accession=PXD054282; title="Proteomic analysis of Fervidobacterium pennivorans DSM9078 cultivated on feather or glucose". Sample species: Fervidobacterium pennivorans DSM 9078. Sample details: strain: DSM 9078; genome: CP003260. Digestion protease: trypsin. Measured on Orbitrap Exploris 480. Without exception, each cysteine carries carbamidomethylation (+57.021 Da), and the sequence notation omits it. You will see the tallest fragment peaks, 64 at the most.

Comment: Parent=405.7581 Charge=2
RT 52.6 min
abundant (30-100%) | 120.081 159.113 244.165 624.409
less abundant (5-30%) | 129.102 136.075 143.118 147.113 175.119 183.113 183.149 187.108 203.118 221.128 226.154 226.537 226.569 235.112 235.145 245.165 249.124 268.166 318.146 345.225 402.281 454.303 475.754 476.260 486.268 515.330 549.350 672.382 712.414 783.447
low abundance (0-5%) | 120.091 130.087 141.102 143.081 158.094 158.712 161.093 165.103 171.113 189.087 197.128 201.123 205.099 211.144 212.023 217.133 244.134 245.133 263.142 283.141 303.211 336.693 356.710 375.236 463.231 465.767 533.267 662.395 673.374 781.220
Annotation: {"y1+": 147.113, "y2+": 244.165, "y4+": 454.303, "y6+": 624.409, "b2+": 187.108, "y1-H2O+": 129.102, "y1-NH3+": 130.087, "y2-H2O+": 226.154, "a2+": 159.113, "int. GLP": 268.166}
Putative IDs:
#1 SVGLPLPK: 98%
Formula: C38H67N9O10
Monoisotopic mass: 809.5011 Da
Mass error: +0.7 ppm
Share of listed intensity explained: 37%
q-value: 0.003
Organism: Fervidobacterium pennivorans